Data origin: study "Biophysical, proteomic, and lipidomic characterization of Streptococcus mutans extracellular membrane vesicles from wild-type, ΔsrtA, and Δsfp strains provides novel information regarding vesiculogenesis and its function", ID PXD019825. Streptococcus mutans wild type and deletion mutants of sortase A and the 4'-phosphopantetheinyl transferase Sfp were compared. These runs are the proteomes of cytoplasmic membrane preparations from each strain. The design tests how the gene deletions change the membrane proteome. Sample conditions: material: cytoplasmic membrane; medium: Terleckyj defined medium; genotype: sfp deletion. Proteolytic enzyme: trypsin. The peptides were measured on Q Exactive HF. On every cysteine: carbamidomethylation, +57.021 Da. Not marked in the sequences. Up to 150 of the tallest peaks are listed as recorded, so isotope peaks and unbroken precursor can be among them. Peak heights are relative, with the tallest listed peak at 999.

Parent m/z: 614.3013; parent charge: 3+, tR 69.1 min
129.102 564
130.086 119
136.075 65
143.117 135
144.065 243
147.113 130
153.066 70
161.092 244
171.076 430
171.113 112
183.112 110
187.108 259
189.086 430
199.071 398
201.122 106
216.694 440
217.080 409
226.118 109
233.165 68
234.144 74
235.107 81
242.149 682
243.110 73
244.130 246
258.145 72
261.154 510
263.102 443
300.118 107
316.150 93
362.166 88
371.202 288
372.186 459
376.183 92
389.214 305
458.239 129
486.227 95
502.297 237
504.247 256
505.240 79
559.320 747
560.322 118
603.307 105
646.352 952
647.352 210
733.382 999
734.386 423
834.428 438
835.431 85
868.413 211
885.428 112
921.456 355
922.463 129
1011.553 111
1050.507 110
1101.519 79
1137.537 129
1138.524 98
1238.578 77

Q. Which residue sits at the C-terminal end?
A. Lysine, K.

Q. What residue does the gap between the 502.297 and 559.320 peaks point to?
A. Taking the difference yields 57.023, in agreement with glycine (G), residue mass 57.021.

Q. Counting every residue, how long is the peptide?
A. 18 residues in total.

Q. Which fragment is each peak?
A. 147.11 = y1 | 261.15 = y2 | 502.30 = y4 | 559.32 = y5 | 646.35 = y6 | 733.38 = y7 | 834.43 = y8 | 921.46 = y9 | 1050.51 = y10 | 1137.54 = y11 | 1238.58 = y12 | 885.43 = y17++ | 242.15 = b3 | 389.21 = b4 | 504.25 = b5 | 603.31 = b6 | 129.10 = y1-H2O | 130.09 = y1-NH3 | 244.13 = y2-NH3 | 372.19 = y3-NH3 | 371.20 = b4-H2O | 486.23 = b5-H2O | 143.12 = internal GI-CO | 161.09 = internal TS-CO | 171.08 = internal TS-H2O | 171.11 = internal GI | 183.11 = internal VT-H2O | 189.09 = internal TS | 199.07 = internal SE-H2O | 201.12 = internal VT | 217.08 = internal SE | 235.11 = internal FD-CO | 243.11 = internal QN | 258.15 = internal SGL | 263.10 = internal FD | 316.15 = internal DVT | 376.18 = internal IFD | 560.32 = y5 13C | 647.35 = y6 13C | 734.39 = y7 13C | 835.43 = y8 13C | 922.46 = y9 13C

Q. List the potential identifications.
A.
#1 AGIFDVTSESTSSGLQNK (99%)

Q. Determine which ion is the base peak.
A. The ion observed at m/z 733.382 is y7. It represents the last 7 residues (SSGLQNK), charge 1+.

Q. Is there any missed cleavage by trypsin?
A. Count: 0.